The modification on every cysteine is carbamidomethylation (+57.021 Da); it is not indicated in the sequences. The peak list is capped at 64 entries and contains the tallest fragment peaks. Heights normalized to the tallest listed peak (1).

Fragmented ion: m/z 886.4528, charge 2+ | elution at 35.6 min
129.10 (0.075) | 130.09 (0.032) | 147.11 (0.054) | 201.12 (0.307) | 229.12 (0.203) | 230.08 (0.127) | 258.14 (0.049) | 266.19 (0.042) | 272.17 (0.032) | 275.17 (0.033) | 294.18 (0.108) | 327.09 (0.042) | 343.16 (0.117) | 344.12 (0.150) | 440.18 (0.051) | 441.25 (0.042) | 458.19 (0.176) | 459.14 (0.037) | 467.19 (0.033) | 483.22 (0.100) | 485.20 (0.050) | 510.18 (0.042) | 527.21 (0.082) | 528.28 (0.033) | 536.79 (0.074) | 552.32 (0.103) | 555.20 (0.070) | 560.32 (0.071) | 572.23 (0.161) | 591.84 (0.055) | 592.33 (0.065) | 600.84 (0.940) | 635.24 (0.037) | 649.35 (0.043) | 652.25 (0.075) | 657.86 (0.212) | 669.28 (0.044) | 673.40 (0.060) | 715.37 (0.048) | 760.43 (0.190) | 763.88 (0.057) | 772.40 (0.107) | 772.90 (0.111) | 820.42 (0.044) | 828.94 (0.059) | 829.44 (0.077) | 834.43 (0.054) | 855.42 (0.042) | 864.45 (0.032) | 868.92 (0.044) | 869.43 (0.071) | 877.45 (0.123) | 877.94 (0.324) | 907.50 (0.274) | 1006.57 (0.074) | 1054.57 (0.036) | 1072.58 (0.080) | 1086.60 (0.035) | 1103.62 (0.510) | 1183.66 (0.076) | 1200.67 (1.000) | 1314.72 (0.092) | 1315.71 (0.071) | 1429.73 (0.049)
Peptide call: DINDNPPVFSLREQK (very strong, 99%)
Modifications: none | Formula: C77H122N22O26 | Mass error: +0.6 ppm | Matched intensity: 85% | Measured neutral mass: 1770.891 Da
Peaks accounted for: 1200.67 -> y10, 600.84 -> y10^2+, 1103.62 -> y9, 877.94 -> prec-NH3^2+, 201.12 -> a2, 907.50 -> y7, 657.86 -> y11^2+, 229.12 -> b2, 760.43 -> y6, 458.19 -> b4, 572.23 -> b5, 344.12 -> internal-NDN, 230.08 -> internal-ND, 877.45 -> prec-H2O^2+, 343.16 -> b3, 772.90 -> y13^2+ iso1, 294.18 -> internal-PPV, 772.40 -> y13^2+, 552.32 -> y9^2+, 1314.72 -> y11, 829.44 -> y14^2+ iso1, 1183.66 -> y10-NH3, 129.10 -> y1-H2O, 1006.57 -> y8, 560.32 -> y4, 555.20 -> b5-NH3, 592.33 -> y10-NH3^2+, 673.40 -> y5, 828.94 -> y14^2+, 763.88 -> y13-NH3^2+, 591.84 -> y10-H2O^2+, 147.11 -> y1, 440.18 -> b4-H2O, 258.14 -> y2-NH3, 1429.73 -> y12, 715.37 -> y12^2+, 669.28 -> b6, 649.35 -> y11-NH3^2+, 441.25 -> internal-PPVF, 1086.60 -> y9-NH3, 275.17 -> y2, 528.28 -> internal-PPVFS, 130.09 -> y1-NH3

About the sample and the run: Sample conditions: run type: standard. Precursors were fragmented using HCD. These are synthetic peptides, not a digest.